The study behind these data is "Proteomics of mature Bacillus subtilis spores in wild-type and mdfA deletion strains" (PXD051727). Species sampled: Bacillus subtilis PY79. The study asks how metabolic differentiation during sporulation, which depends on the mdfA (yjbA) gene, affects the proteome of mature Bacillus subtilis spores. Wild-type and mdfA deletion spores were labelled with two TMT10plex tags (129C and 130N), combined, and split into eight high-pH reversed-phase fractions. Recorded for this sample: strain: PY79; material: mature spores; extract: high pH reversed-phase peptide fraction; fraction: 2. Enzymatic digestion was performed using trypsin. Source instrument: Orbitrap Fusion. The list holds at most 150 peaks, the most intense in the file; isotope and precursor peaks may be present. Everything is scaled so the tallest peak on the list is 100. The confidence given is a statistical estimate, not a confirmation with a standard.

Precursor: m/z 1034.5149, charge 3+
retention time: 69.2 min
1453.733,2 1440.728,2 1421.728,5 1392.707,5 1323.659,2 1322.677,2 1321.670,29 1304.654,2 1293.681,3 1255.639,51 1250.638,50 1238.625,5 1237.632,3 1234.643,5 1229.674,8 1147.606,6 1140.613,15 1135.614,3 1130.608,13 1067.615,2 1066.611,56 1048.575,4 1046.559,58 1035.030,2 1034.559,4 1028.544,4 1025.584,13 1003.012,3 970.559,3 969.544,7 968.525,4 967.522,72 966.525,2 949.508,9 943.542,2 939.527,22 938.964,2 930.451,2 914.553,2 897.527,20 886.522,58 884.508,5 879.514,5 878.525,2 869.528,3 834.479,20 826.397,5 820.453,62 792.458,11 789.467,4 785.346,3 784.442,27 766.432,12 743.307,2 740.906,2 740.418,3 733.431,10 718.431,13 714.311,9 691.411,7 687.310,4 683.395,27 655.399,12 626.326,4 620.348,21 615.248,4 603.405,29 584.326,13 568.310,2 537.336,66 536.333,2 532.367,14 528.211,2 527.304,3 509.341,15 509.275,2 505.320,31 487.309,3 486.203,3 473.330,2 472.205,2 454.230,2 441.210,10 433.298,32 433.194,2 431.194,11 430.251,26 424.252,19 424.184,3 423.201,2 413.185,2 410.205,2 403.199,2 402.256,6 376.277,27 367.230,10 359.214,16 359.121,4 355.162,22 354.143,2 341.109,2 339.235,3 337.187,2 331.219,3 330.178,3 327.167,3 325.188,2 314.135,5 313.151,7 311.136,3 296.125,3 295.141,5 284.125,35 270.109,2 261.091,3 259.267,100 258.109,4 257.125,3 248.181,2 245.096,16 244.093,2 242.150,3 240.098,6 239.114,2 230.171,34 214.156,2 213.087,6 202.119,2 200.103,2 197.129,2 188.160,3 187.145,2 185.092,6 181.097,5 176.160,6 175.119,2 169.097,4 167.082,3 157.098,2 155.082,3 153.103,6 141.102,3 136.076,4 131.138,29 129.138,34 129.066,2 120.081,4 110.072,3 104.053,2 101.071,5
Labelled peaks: 376.28 is y1, 505.32 is y2, 620.35 is y3, 733.43 is y4, 834.48 is y5, 949.51 is y6, 1046.56 is y7, 1147.61 is y8, 1234.64 is y9, 1392.71 is y11, 367.23 is b1, 424.25 is b2, 537.34 is b3, 691.41 is b5, 820.45 is b6, 967.52 is b7, 1135.61 is b9, 568.31 is b9^2, 1250.64 is b10, 1321.67 is b11, 487.31 is y2-H2O, 1028.54 is y7-H2O, 1304.65 is y10-NH3, 339.24 is a1, 509.34 is a3, 792.46 is a6, 939.53 is a7, 1293.68 is a11, 258.11 is internal ADA, 284.13 is internal PGE, 296.13 is internal TPD-H2O, 314.14 is internal TPD, 325.19 is internal GLPG, 355.16 is internal PADA, 431.19 is internal PGEF, 486.20 is internal PADAM, 615.25 is internal PADAME, 101.07 is immonium Q, 104.05 is immonium M, 110.07 is immonium H, 120.08 is immonium F, 230.17 is intact tag, 129.14 is reporter ion, 131.14 is reporter ion, 968.53 is b7 13C, 1322.68 is b11 13C
Best hit: (tmt)-HGLPGEFPADAMEQASSTPDTIDEK(tmt)
Match confidence: 0.99
Source protein: Ribonuclease R (rnr, O32231); Location: 219-243; Protein's organism: Bacillus subtilis; Neutral mass: 3100.523 Da; Order taken from the database: P4-G5, P8-A9, M12-Q14, A15-S16